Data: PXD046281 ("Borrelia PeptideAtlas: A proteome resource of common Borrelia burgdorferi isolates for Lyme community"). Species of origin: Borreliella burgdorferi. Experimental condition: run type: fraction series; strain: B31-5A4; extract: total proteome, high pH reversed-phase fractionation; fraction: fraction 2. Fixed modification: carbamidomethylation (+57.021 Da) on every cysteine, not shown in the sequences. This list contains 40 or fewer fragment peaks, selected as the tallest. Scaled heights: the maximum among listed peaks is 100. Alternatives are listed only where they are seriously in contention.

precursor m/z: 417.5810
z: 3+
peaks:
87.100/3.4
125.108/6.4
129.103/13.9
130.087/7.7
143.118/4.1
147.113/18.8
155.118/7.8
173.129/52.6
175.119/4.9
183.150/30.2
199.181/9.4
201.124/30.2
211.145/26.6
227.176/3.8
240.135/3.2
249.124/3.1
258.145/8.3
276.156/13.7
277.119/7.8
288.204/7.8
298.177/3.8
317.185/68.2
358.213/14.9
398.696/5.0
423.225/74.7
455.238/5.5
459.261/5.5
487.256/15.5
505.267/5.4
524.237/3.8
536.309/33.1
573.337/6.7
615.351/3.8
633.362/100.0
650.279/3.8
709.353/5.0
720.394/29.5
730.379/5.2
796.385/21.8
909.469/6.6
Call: no confident match